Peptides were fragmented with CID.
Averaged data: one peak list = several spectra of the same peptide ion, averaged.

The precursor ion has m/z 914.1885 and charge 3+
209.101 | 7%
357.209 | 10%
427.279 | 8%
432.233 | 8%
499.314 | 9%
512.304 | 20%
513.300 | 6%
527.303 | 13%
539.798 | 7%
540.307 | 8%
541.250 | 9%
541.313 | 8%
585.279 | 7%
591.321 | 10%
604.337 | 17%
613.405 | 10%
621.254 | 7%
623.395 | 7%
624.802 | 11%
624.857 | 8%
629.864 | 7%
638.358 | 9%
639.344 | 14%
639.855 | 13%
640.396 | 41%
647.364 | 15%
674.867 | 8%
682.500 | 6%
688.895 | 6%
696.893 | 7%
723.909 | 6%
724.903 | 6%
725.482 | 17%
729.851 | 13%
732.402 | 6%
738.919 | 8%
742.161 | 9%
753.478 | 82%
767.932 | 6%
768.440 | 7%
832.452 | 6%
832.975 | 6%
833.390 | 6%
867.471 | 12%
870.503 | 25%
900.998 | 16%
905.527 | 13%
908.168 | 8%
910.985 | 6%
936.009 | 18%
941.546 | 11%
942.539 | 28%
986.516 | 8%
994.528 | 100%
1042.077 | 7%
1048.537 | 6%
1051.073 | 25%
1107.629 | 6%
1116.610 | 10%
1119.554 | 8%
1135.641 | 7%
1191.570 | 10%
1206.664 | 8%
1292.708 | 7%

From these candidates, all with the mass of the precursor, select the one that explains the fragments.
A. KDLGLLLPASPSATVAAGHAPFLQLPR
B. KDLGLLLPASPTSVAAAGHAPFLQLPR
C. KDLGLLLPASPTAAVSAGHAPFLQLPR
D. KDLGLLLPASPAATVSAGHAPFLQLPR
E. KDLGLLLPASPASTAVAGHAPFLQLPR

B, i.e. KDLGLLLPASPTSVAAAGHAPFLQLPR. Matches among the b and y ions: 18 for A, 20 for B, 18 for C, 17 for D and 16 for E.

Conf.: 99%
Fragment annotation:
  994.528 y20^2
  753.478 b7
  640.396 b6
  870.503 y7
  1051.073 y21^2
  936.009 b20^2
  725.482 a7
  647.364 b13^2
  639.344 y12^2
  527.303 b5
  639.855 y12^2 isotope
  941.546 y8
  357.209 b3
  499.314 a5
  638.358 b13-H2O^2
  541.250 internal-PASPTS
  1206.664 b12
  908.168 precursor-H2O^3
  540.307 y9^2 isotope
  674.867 y13^2
  768.440 b16^2 isotope
  539.798 y9^2
  209.101 internal-HA
  1135.641 y10
  696.893 b14^2
  1042.077 y21-H2O^2
  723.909 b15-NH3^2
  732.402 b15^2
  767.932 b16^2
  1107.629 y22^2
  513.300 y4